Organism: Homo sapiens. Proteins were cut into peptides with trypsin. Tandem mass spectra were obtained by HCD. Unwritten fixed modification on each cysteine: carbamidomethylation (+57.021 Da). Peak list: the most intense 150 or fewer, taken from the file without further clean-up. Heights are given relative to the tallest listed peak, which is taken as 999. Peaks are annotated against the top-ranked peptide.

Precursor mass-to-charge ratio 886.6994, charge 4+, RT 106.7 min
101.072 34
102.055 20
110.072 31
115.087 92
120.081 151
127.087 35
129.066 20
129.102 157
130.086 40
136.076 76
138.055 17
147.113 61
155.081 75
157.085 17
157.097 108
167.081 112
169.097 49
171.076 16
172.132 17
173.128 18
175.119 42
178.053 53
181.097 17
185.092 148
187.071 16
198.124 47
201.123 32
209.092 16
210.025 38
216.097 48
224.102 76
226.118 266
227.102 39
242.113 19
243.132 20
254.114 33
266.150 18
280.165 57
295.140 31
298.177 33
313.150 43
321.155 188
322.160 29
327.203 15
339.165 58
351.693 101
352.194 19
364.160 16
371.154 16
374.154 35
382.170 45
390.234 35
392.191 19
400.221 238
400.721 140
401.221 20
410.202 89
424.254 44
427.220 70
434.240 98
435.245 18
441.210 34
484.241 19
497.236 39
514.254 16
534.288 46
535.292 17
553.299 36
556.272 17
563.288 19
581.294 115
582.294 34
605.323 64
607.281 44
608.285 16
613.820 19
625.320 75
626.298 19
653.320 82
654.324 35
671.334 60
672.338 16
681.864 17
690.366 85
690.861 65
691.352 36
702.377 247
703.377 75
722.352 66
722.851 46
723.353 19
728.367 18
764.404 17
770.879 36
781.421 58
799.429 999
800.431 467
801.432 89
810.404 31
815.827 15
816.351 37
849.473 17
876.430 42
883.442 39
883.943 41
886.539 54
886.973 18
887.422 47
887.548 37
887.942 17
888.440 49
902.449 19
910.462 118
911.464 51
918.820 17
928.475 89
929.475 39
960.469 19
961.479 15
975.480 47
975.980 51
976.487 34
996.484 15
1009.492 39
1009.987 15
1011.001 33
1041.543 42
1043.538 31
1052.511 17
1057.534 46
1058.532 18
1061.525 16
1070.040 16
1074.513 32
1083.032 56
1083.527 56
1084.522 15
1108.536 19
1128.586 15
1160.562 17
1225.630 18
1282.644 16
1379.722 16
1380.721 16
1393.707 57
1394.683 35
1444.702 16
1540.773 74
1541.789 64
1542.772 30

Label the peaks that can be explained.
147.113  y1 +K
390.234  y4 +SGV
534.288  y6 +GS
605.323  y7 +A
702.377  y8 +P
351.693  y8²⁺
799.429  y9 +P
400.221  y9²⁺
928.475  y10 +E
1041.543  y11 +L
1128.586  y12 +S
1225.630  y13 +P
1282.644  y14 +G
1379.722  y15 +P
690.366  y15²⁺
728.367  y23³⁺
129.066  b2 +AG
216.097  b3 +S
313.150  b4 +P
497.236  b6 +SP
722.352  b8 +QP
1108.536  b12
1009.492  b21²⁺
1083.032  b22²⁺ +F
129.102  y1-H2O
130.086  y1-NH3
781.421  y9-H2O
910.462  y10-H2O
295.140  b4-H2O
382.170  b5-H2O
607.281  b7-H2O
1074.513  b22-NH3²⁺
101.072  a2
127.087  int(PG-CO)
155.081  int(PG)
157.097  int(GV)
167.081  int(SP-H2O)
169.097  int(PA)
173.128  int(SL-CO)
185.092  int(SP)
187.071  int(GE)
198.124  int(PQ-CO)
201.123  int(SL)
209.092  int(EP-H2O)
224.102  int(GSP-H2O)
226.118  int(PQ)
227.102  int(EP)
242.113  int(GSP)
243.132  int(EL)
266.150  int(PPA)
280.165  int(PSL-H2O)
298.177  int(PSL)
339.165  int(PGPS)
371.154  int(PSGE)
401.221  int(VFPG)
410.202  int(PSPQ)
427.220  int(PSLE)
484.241  int(PSGEL)
581.294  int(PSGELP)
102.055  Imm-E
120.081  Imm-F
352.194  y8²⁺ iso1
400.721  y9²⁺ iso1
535.292  y6 iso1
582.294  int(PSGELP) iso1
608.285  b7-H2O iso1
703.377  y8 iso1
723.353  b8 iso1
800.431  y9 iso1
801.432  y9 iso2
911.464  y10-H2O iso1
929.475  y10 iso1
1009.987  b21²⁺ iso1
1083.527  b22²⁺ iso1
1380.721  y15 iso1

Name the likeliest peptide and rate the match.
AGSPSPQPSGELPRKDGADAVFPGPSLEPPAGSSGVK (prob. 0.99)

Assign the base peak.
You are looking at y9 at m/z 799.429, which corresponds to the last 9 residues (PPAGSSGVK), charge 1+.

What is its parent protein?
Rho GTPase-activating protein 45 (ARHGAP45, Q92619), residues 21 to 57.

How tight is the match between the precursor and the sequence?
The error is +1.2 ppm, given a calculated m/z of 886.6983.